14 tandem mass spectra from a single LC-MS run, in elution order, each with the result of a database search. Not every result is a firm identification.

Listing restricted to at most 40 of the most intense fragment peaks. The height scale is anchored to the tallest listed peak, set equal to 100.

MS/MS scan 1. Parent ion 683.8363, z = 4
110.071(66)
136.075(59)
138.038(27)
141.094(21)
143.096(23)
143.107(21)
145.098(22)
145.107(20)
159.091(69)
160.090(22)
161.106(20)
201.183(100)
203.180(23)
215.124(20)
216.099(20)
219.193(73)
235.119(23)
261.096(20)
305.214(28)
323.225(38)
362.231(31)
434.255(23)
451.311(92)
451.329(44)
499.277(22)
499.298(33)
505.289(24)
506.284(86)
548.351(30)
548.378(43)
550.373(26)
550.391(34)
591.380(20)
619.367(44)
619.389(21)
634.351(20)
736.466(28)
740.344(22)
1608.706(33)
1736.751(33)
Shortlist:
  (itraq8)-EAEESERETNEQMEWVK(itraq8) (confidence 90%)
Precursor mass error: -2.2 ppm
Share of listed intensity explained: 25%
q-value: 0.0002
Measured neutral mass: 2731.316 Da
Stretches of unproven order: E3-N10, Q12-E14
Assignments:
159.091 Imm-W
305.214 whole tag
434.255 b1
451.311 y1
505.289 b2
550.391 y2
736.466 y3
740.344 b10 2+
1608.706 b11

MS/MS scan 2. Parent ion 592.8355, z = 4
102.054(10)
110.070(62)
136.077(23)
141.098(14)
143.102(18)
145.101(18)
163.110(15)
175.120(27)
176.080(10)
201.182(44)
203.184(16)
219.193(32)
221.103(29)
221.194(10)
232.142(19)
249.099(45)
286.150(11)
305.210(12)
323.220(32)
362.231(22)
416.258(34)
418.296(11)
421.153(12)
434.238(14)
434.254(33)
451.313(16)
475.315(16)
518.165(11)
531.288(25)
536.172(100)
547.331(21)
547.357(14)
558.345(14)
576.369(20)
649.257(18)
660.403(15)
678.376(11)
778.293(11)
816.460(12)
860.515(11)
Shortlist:
  (itraq8)-GITIATAHVEYETAK(itraq8)R (confidence 90%)
Precursor mass error: -10.2 ppm
Share of listed intensity explained: 23%
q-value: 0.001
Measured neutral mass: 2367.313 Da
Stretches of unproven order: I4-K15
Assignments:
102.054 Imm-E
110.070 Imm-H
136.077 Imm-Y
175.120 y1
305.210 whole tag
362.231 b1
475.315 b2
558.345 b3-H2O
576.369 b3

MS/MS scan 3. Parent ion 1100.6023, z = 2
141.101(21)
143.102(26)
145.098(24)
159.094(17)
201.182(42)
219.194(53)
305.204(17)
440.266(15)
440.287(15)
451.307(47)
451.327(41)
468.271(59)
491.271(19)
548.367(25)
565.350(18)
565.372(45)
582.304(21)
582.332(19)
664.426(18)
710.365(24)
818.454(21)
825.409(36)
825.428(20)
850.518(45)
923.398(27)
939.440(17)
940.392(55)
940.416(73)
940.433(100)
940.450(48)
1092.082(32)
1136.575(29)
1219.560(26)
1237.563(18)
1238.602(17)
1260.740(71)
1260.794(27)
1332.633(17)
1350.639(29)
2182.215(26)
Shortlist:
  (itraq8)-YNQDDPVTLWVNK(itraq8) (confidence 99%)
Precursor mass error: +5.2 ppm
Share of listed intensity explained: 38%
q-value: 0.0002
Measured neutral mass: 2199.190 Da
Stretches of unproven order: N2-Q3, P6-V7, T8-L9, N12-K13
Assignments:
159.094 Imm-W
440.287 a1
468.271 b1
565.350 y2
664.426 y3
710.365 b3
825.409 b4
850.518 y4
923.398 b5-NH3
940.433 b5
1092.082 p-NH3 2+
1136.575 b7
1260.740 y8

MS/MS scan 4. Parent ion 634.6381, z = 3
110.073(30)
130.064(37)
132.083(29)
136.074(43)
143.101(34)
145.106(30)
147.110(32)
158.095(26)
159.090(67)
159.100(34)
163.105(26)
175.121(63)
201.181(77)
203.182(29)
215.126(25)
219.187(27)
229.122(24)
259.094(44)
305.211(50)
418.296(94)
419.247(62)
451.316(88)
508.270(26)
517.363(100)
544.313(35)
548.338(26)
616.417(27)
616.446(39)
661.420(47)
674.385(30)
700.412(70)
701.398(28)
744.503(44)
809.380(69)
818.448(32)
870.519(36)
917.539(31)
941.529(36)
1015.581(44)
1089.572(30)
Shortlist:
  (itraq8)-NSWGASWGEDGYIR (confidence 60%)
Measured neutral mass: 1900.892 Da
Assignments:
136.074 Imm-Y
158.095 y1-NH3
159.090 Imm-W
175.121 y1
305.211 whole tag
419.247 b1
809.380 y7

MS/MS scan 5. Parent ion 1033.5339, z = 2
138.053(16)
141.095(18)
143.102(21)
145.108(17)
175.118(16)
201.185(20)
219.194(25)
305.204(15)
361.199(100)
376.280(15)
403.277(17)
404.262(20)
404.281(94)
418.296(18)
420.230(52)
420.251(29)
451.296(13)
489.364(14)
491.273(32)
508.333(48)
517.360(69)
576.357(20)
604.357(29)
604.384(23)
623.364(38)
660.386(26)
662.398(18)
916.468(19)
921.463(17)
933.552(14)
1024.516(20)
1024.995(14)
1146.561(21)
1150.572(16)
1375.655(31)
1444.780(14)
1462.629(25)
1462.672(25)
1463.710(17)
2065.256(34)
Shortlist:
  (itraq8)-DAISGGDMVNVNLDWR (confidence 90%)
Precursor mass error: +15.8 ppm
Share of listed intensity explained: 31%
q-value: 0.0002
Measured neutral mass: 2065.053 Da
Stretches of unproven order: D1-A2, G5-D7, M8-V9, N10-D14
Assignments:
175.118 y1
361.199 y2
491.273 b2
576.357 a3
604.357 b3
916.468 y7
1024.516 p-H2O 2+
1024.995 p-NH3 2+
1146.561 y9
1150.572 b9
1375.655 y12
1462.672 y13

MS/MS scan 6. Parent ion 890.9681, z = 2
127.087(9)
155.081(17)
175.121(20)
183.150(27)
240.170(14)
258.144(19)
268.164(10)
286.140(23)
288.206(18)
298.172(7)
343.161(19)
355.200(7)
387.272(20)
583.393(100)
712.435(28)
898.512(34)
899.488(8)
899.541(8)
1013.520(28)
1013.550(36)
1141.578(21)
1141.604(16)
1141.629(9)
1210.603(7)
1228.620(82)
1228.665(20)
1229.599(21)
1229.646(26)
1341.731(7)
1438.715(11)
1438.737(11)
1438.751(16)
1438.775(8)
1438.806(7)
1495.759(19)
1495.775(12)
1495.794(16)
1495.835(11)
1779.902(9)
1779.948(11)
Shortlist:
  (ac)-SGVGPISQDWEPVVIR (confidence 99%)
Precursor mass error: +3.4 ppm
Share of listed intensity explained: 62%
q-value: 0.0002
Measured neutral mass: 1779.922 Da
Stretches of unproven order: S1-V3, P12-V13
Assignments:
127.087 int(GP-CO)
155.081 int(GP)
175.121 y1
258.144 a3
268.164 int(GPI)
286.140 b3
288.206 y2
343.161 b4
355.200 int(GPIS)
387.272 y3
583.393 y5
712.435 y6
898.512 y7
1013.550 y8
1141.604 y9
1228.620 y10
1341.731 y11
1438.775 y12
1495.794 y13

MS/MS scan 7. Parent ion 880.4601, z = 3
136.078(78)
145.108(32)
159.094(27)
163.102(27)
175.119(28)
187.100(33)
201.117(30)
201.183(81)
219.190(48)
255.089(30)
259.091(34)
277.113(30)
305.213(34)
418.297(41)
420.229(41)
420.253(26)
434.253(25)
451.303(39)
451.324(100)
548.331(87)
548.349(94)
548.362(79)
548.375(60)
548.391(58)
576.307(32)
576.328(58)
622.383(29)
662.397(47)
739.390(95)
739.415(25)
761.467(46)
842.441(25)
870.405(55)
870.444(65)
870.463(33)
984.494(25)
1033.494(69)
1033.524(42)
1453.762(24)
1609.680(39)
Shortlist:
  (itraq8)-DGVYMYFEDNAGVIVNPK(itraq8) (confidence 90%)
Precursor mass error: +0.8 ppm
Share of listed intensity explained: 36%
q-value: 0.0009
Measured neutral mass: 2638.358 Da
Stretches of unproven order: D1-V3, F7-N16
Assignments:
136.078 Imm-Y
305.213 whole tag
451.324 y1
548.331 a3
548.375 y2
576.328 b3
739.390 b4
842.441 a5
870.444 b5
1033.494 b6

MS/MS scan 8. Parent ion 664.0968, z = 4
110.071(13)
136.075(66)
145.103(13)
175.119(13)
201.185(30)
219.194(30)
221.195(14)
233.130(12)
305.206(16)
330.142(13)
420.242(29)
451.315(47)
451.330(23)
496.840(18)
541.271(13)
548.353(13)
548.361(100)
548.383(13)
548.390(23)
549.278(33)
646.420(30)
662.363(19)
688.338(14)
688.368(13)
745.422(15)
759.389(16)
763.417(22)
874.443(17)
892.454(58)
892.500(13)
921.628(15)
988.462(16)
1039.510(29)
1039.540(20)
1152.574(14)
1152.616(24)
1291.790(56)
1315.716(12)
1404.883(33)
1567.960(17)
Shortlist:
  (itraq8)-DELTEFLYPSYGGLTDPK(itraq8) (confidence 99%)
Precursor mass error: -7.7 ppm
Share of listed intensity explained: 45%
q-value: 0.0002
Measured neutral mass: 2652.358 Da
Stretches of unproven order: Y8-D16
Assignments:
136.075 Imm-Y
420.242 b1
451.315 y1
548.361 y2
549.278 b2
662.363 b3
763.417 b4
874.443 b5-H2O
892.454 b5
1039.510 b6
1152.616 b7
Likely interfering peptide: (itraq8)-K(itraq8)LAALADLYVNDAFGTAHR (4+), giving y1 175.119, y7 759.389, b3 921.628, y9 988.462, b9 1567.960

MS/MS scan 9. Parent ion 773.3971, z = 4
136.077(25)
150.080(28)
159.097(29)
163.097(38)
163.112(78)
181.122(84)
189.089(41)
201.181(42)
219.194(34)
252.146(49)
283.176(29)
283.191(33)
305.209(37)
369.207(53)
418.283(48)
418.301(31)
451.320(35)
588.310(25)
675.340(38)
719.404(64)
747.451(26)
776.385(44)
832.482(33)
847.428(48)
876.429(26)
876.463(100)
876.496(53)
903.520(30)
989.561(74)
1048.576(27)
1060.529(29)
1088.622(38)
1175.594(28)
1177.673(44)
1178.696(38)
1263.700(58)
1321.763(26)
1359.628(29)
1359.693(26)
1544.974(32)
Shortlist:
  (itraq8)-AGGGSLEIVVAETGWPSDGGVATSLDNAR (confidence 90%)
Precursor mass error: +0.7 ppm
Share of listed intensity explained: 28%
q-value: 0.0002
Measured neutral mass: 3089.559 Da
Stretches of unproven order: A1-E7, V10-W15, P16-D18, G19-V21, L25-R29
Assignments:
305.209 whole tag
588.310 y5
675.340 y6
776.385 y7
847.428 y8
876.463 b7
989.561 b8
1060.529 y11
1088.622 b9
1359.628 y14

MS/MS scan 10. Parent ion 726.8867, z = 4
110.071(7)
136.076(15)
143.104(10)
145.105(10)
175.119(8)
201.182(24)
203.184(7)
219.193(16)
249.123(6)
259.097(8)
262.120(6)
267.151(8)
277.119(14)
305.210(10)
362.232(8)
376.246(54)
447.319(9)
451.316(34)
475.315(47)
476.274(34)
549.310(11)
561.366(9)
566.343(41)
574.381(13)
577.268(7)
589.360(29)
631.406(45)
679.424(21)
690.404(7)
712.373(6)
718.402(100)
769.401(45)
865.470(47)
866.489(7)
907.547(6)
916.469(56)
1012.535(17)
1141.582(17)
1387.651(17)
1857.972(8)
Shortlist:
  (itraq8)-AVVGIGGPLDHPDQNTLFGYFNIR (confidence 90%)
Precursor mass error: -2.1 ppm
Share of listed intensity explained: 39%
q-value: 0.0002
Organism: Arachis hypogaea
Measured neutral mass: 2903.518 Da
Stretches of unproven order: I5-L17, F21-I23
Assignments:
110.071 Imm-H
136.076 Imm-Y
175.119 y1
305.210 whole tag
376.246 b1
447.319 a2
475.315 b2
549.310 y4
574.381 b3
631.406 b4
712.373 y5
769.401 y6
916.469 y7
1857.972 b16-H2O
Likely interfering peptide: (itraq8)-GNLEFFEMDLLDK(itraq8) (3+), giving y1 451.316, b2 476.274, y2 566.343, b3 589.360, y3 679.424, b4 718.402, b5 865.470, b6 1012.535, b7 1141.582

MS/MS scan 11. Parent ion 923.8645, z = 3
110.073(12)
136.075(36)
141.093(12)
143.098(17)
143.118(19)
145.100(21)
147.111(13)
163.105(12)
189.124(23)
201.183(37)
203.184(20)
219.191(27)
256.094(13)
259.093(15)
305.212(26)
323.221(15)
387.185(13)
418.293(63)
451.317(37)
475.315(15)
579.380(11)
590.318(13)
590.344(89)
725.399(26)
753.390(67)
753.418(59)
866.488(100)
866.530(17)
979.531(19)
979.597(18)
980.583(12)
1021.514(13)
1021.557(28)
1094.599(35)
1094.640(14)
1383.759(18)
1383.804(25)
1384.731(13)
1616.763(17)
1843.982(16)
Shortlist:
  (itraq8)-VESGSSVAVFGLGAVGLGVISGAK(itraq8) (confidence 60%)
Measured neutral mass: 2768.572 Da
Assignments:
305.212 whole tag
451.317 y1
579.380 y3
866.530 y16-NH3 2+
1021.557 b8

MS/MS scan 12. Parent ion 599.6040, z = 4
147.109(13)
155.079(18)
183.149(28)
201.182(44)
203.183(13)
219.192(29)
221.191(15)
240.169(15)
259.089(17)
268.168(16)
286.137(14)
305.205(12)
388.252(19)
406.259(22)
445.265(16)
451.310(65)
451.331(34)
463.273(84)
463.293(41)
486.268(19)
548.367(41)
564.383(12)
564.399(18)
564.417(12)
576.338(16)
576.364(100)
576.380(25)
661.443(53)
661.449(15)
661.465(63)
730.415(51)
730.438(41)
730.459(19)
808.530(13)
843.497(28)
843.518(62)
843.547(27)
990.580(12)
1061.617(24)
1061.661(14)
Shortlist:
  (itraq8)-TGIPGIFAIGDVAAFPLK(itraq8) (confidence 99%)
Precursor mass error: -11.1 ppm
Share of listed intensity explained: 48%
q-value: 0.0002
Organism: Arachis hypogaea
Measured neutral mass: 2394.387 Da
Stretches of unproven order: P4-G5, I9-A14
Assignments:
155.079 int(PG)
286.137 int(IGD)
406.259 b1
445.265 b2-H2O
451.310 y1
463.273 b2
486.268 int(PGIFA)
548.367 a3
564.399 y2
576.364 b3
661.449 y3
730.438 b5
808.530 y4
843.518 b6
990.580 b7
1061.617 b8

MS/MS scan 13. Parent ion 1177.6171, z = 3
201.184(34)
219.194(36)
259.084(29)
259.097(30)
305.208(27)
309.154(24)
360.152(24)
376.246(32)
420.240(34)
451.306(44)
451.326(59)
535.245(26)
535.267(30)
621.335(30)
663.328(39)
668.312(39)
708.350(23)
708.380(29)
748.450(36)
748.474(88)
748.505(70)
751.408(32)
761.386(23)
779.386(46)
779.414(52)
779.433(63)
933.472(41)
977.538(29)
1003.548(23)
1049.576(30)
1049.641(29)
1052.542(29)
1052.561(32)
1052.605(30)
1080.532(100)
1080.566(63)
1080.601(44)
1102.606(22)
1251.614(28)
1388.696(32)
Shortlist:
  (itraq8)-ATSGSAPGFPPNPFDFSAMSGLLNDPSIK(itraq8) (confidence 90%)
Precursor mass error: +8.0 ppm
Share of listed intensity explained: 37%
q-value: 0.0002
Measured neutral mass: 3529.829 Da
Stretches of unproven order: T2-G4, P7-G8, P10-N12, P13-L23, N24-D25, P26-I28
Assignments:
305.208 whole tag
309.154 int(PPN)
360.152 int(PFD)
376.246 b1
451.326 y1
621.335 b4
708.380 b5
748.474 y4
779.414 b6
933.472 b8
977.538 y6
1052.561 a9
1080.566 b9
1388.696 b12

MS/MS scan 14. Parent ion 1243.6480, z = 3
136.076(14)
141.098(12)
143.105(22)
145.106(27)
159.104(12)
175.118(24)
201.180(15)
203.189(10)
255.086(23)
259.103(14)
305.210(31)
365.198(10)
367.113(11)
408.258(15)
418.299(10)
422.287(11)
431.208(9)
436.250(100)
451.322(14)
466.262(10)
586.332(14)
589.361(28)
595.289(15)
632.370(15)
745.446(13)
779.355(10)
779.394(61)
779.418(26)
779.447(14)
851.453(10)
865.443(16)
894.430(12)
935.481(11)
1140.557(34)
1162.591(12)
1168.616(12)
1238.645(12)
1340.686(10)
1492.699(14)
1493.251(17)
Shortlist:
  (itraq8)-MPVLGMGTSVENRPSNETLASIFVDAIEAGYR (confidence 90%)
Precursor mass error: +9.8 ppm
Share of listed intensity explained: 49%
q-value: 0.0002
Measured neutral mass: 3727.922 Da
Stretches of unproven order: P2-V3, G5-A20, F23-V24, A26-I27, E28-Y31
Assignments:
136.076 Imm-Y
175.118 y1
305.210 whole tag
408.258 a1
436.250 b1
595.289 y5
632.370 b3
745.446 b4
779.394 y7
894.430 y8
1140.557 y10
1238.645 b21 2+
1340.686 y12
1492.699 y28 2+

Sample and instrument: Species: Arachis hypogaea. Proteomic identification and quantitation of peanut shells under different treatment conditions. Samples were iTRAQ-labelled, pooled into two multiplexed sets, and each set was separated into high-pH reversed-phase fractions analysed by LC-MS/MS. Sample details: run type: fraction series; material: shell; extract: high-pH reversed-phase peptide fraction; itraq channels: mixed treatment conditions. Enzyme used for proteolysis: trypsin. Analysis was carried out on TripleTOF 5600.